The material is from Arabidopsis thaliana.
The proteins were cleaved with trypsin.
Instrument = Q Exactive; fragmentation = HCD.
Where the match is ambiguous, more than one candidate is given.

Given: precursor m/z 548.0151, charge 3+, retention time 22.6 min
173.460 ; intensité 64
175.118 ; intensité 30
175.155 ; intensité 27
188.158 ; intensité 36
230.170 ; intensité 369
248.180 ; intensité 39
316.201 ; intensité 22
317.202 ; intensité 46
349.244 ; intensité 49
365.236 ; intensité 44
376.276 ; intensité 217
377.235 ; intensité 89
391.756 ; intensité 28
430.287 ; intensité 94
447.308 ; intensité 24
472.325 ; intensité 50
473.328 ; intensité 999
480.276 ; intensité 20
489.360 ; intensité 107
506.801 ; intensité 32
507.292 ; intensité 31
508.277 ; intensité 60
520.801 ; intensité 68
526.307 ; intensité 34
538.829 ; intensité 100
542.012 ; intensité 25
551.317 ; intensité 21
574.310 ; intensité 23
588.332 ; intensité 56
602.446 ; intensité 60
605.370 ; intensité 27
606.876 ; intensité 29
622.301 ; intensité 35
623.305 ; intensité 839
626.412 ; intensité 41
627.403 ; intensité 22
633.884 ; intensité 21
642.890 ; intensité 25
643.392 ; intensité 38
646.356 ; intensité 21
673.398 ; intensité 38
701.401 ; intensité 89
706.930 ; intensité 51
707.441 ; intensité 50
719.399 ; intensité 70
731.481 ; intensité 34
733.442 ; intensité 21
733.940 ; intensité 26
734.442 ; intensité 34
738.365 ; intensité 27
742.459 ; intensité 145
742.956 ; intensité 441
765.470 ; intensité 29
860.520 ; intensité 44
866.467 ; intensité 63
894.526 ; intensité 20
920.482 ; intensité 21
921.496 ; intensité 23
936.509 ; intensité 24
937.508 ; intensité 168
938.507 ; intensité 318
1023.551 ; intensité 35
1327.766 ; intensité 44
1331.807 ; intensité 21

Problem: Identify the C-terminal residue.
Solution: The residue is lysine (K).

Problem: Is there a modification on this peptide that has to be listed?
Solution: Yes: a TMT 6/10/11-plex tag on the N-terminus and a TMT 6/10/11-plex tag on K10.

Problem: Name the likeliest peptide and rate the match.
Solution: (tmt)-SLPVREEILK(tmt) (confidence 0.99)

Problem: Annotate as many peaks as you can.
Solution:
230.17  cleaved tag
317.20  b(1)
376.28  y(1)
391.76  b(5)^2
430.29  b(2)
472.33  y(2)-17
489.36  y(2)
520.80  b(7)^2
542.01  precursor-18^3
602.45  y(3)
606.88  y(8)^2
626.41  b(4)
633.88  b(9)^2
731.48  y(4)
765.47  b(5)-17
860.52  y(5)
894.53  b(6)-17
1023.55  b(7)-17

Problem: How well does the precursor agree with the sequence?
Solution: Error in ppm: +0.2 (calculated m/z 548.0150).

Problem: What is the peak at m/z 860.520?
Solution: At m/z 860.520 the ion is y(5), which denotes the last 5 residues (EEILK), charge 1+.

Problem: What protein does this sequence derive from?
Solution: Probable alpha,alpha-trehalose-phosphate synthase [UDP-forming] 7 (TPS7, Q9LMI0), residues 239 to 248.

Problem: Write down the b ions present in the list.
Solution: b1, b2, b4, b5, b7 and b9.